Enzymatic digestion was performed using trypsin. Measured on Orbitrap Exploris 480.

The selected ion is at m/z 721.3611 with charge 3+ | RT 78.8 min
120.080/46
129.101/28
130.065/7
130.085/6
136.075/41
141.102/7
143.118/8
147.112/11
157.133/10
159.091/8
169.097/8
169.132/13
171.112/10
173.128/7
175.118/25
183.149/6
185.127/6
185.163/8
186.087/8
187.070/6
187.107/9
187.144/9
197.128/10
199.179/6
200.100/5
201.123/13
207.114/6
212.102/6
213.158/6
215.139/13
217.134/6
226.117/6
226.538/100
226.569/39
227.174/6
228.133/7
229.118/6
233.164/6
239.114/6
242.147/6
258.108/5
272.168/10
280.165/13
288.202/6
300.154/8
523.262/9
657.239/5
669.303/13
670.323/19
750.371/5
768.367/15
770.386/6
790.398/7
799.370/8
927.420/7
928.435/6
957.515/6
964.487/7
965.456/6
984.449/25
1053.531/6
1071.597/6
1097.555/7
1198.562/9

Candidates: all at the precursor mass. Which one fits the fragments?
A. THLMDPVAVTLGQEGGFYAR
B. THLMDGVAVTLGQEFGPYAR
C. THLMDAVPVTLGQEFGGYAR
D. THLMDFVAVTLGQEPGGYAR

Choice C, THLMDAVPVTLGQEFGGYAR.

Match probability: 99%
Assignments: 120.080 [immonium F]; 136.075 [immonium Y]; 175.118 [y_1]; 239.114 [b_2]; 523.262 [y_5]; 669.303 [b_6]; 670.323 [y_6]; 750.371 [b_7-18]; 768.367 [b_7]; 799.370 [y_7]; 927.420 [y_8]; 964.487 [b_9]; 984.449 [y_9]; 1097.555 [y_10]; 1198.562 [y_11]